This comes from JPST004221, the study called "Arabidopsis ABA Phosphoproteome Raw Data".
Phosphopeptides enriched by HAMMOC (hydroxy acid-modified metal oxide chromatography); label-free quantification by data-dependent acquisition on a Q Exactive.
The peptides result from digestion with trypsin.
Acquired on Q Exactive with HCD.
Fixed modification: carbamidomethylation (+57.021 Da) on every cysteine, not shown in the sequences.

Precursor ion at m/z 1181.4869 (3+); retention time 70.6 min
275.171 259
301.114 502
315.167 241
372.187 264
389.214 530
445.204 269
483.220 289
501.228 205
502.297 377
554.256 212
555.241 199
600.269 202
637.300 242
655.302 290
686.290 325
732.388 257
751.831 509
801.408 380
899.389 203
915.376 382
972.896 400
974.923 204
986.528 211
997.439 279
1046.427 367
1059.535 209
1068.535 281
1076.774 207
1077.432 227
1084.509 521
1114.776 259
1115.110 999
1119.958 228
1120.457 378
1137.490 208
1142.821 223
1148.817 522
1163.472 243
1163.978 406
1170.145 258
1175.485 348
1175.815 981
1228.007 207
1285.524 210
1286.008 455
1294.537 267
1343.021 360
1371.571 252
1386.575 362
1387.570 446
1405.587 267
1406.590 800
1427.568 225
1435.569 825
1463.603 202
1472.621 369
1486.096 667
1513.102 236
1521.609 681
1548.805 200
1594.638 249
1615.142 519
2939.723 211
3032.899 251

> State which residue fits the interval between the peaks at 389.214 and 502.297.
gap=113.083; residue=leucine or isoleucine (L/I); residue mass=113.084

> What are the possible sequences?
SLNGEATGQDDESFFDSDQQGDDGKS(+79.97)TELNQK, good, 95%

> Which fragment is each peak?
275.171 = y2; 301.114 = int NGE; 315.167 = b3; 372.187 = b4; 389.214 = y3; 483.220 = b5-H2O; 501.228 = b5; 502.297 = y4; 554.256 = b6-H2O; 555.241 = b6-NH3; 600.269 = y10^2+; 637.300 = y12-H3PO4^2+; 655.302 = b7-H2O; 686.290 = y12^2+; 732.388 = y6; 801.408 = y7-H3PO4; 899.389 = y7; 915.376 = y16^2+; 972.896 = y17^2+; 986.528 = y9-H3PO4; 997.439 = y18-H3PO4^2+; 1046.427 = y18^2+; 1084.509 = y9; 1114.776 = y30^3+; 1115.110 = y30^3+ 13C; 1119.958 = y19^2+; 1120.457 = y19^2+ 13C; 1148.817 = precursor-H3PO4^3+; 1163.472 = y20^2+; 1163.978 = y20^2+ 13C; 1175.485 = precursor-H2O^3+; 1175.815 = precursor-NH3^3+; 1228.007 = y21^2+; 1285.524 = y22^2+; 1343.021 = y23^2+; 1371.571 = y12; 1386.575 = y25-H3PO4^2+; 1435.569 = y25^2+; 1472.621 = y27-H3PO4^2+; 1486.096 = y26^2+; 1513.102 = y27-NH3^2+; 1521.609 = y27^2+